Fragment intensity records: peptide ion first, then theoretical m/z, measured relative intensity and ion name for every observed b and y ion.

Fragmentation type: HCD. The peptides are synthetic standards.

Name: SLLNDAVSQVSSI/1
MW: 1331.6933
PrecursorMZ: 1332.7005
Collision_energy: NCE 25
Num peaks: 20
201.123 1 b2
306.166 2 y3
314.207 3 b3
405.234 4 y4
428.250 5 b4
533.293 9 y5
543.277 11 b5
614.314 30 b6
620.325 21 y6
713.383 63 b7
719.393 11 y7
790.430 4 y8
800.415 20 b8
905.457 2 y9
928.473 46 b9
1019.500 5 y10
1027.542 100 b10
1114.574 20 b11
1132.584 5 y11
1201.606 7 b12

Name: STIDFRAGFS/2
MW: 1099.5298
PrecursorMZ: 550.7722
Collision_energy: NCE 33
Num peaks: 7
189.087 26 b2
342.677 1 y6 2+
417.198 7 b4
537.278 50 y5
684.346 64 y6
799.373 100 y7
912.457 40 y8

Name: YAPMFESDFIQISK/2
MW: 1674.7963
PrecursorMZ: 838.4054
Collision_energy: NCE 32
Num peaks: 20
147.113 16 y1
234.145 70 y2
235.108 28 b2
332.160 19 b3
347.229 38 y3
475.287 54 y4
588.372 25 y5
607.309 1 y10 2+
610.269 3 b5
672.829 2 y11 2+
721.355 65 y12 2+
735.440 27 y6
756.874 4 y13 2+
826.344 6 b7
850.467 17 y7
937.499 60 y8
1066.542 51 y9
1213.610 100 y10
1344.650 28 y11
1441.703 13 y12

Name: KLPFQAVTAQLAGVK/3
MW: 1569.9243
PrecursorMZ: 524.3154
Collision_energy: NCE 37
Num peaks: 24
147.113 44 y1
242.186 10 b2
244.166 4 y5 2+
246.181 4 y2
303.203 35 y3
307.687 26 b5 2+
308.195 7 y6 2+
339.239 8 b3
343.205 12 b6 2+
343.713 7 y7 2+
374.240 51 y4
443.263 3 b8 2+
486.307 26 b4
487.324 46 y5
599.353 9 b11 2+
614.366 24 b5
615.382 48 y6
685.403 42 b6
686.420 64 y7
784.472 11 b7
787.467 100 y8
885.519 4 b8
886.536 14 y9
957.573 10 y10

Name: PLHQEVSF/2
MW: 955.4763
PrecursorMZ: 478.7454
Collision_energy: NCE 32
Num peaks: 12
166.086 100 y1
211.144 3 b2
238.634 6 b4 2+
253.118 64 y2
303.156 42 b5 2+
348.203 24 b3
352.690 9 b6 2+
396.206 5 b7 2+
476.262 22 b4
605.304 70 b5
704.373 21 b6
791.405 9 b7

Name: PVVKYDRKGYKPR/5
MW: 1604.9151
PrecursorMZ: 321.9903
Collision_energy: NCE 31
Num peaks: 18
136.589 11 y2 2+
175.119 53 y1
197.128 38 b2
272.172 100 y2
296.197 7 b3
302.187 6 y7 3+
310.679 3 y5 2+
340.530 12 y8 3+
394.884 21 y9 3+
400.267 8 y3
437.582 14 y10 3+
452.777 16 y7 2+
470.605 4 y11 3+
510.291 24 y8 2+
522.303 1 b9 2+
563.330 4 y4
591.823 67 y9 2+
655.870 15 y10 2+